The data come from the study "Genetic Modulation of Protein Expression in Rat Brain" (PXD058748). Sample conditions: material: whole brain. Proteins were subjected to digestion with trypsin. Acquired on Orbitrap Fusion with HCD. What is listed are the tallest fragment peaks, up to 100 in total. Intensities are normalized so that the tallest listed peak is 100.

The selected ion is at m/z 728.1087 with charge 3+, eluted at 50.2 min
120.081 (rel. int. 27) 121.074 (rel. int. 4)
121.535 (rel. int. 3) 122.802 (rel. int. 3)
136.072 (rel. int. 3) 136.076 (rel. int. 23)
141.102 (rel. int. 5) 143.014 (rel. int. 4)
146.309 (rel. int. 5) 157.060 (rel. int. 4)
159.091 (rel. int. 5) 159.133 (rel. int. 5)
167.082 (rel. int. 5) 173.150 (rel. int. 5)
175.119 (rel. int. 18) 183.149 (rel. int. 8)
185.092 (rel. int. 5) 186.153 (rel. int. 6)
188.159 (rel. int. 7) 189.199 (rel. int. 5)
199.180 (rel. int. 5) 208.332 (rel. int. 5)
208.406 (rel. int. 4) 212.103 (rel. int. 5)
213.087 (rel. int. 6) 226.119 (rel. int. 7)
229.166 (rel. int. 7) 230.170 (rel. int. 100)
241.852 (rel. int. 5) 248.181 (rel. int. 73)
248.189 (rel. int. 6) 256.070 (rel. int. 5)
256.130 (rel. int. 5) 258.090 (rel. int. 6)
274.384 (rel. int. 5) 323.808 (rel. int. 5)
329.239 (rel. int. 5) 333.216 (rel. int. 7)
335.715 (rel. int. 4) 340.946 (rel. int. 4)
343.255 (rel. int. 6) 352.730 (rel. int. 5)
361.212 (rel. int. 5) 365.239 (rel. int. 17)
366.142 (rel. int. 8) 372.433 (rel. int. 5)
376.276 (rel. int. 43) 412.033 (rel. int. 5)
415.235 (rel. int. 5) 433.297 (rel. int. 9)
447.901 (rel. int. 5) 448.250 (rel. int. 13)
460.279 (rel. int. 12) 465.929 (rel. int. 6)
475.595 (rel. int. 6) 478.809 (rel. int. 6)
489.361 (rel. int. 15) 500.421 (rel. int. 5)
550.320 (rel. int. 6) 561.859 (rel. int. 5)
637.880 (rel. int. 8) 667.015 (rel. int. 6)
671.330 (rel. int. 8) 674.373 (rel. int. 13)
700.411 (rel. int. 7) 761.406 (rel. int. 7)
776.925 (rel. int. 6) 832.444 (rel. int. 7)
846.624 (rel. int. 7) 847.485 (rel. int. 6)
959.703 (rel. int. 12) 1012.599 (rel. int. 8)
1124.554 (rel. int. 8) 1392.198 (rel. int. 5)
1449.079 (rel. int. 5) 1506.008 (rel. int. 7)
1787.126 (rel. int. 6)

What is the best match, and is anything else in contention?
[TMT6plex]-MVVDSAYEVIK[TMT6plex]LK[TMT6plex] 99%

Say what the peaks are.
136.08,immonium Y
230.17,whole tag
333.22,a1+
361.21,b1+
376.28,y1+
460.28,b2+
489.36,y2+
674.37,b4+
761.41,b5+
832.44,b6+
846.62,y3+
847.49,b11++
959.70,y4+
1124.55,b8+

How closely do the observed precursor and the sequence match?
The m/z calculates to 728.1090, so the error is -0.4 ppm.

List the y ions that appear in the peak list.
y1, y2, y3 and y4.

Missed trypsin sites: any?
Number missed: 1, directly after K11.